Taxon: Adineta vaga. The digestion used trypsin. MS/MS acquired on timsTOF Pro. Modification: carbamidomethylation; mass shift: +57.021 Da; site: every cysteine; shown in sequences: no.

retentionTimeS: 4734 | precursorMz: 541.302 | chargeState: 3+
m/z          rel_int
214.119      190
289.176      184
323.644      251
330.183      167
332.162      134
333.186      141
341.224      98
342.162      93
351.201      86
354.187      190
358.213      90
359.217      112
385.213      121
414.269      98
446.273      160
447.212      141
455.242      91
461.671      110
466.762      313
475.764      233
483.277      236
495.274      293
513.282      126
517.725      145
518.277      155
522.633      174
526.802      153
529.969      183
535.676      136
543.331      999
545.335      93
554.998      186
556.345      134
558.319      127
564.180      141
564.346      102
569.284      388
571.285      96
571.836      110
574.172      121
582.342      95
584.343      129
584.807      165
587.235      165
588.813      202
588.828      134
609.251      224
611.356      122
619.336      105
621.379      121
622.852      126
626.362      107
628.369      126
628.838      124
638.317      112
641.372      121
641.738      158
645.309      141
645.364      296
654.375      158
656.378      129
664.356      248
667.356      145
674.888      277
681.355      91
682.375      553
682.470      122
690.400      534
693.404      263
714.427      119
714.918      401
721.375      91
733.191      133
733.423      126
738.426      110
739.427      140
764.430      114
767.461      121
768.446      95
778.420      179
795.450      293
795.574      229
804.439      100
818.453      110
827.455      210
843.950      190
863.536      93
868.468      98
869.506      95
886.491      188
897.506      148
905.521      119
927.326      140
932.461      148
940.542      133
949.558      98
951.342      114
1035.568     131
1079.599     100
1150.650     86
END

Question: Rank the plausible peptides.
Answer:
* GHFLNLLHFPIWK, 0.99

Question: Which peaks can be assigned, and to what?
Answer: 333.186 = y2 | 342.162 = b3 | 358.213 = FPI internal | 446.273 = y3 | 455.242 = b4 | 466.762 = b8^2 | 495.274 = LHFP internal | 543.331 = y4 | 569.284 = b5 | 584.343 = y9^2 | 588.813 = b10^2 | 645.364 = b11^2 | 654.375 = a6 | 664.356 = b6-H2O | 682.375 = b6 | 690.400 = y5 | 714.427 = y11^2 | 767.461 = a7 | 778.420 = b7-NH3 | 795.450 = b7 | 827.455 = y6 | 940.542 = y7 | 1079.599 = b9 | 1150.650 = y9-NH3

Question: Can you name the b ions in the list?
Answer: b3, b4, b5, b6, b7, b8, b9, b10 and b11.

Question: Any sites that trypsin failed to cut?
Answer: None were missed.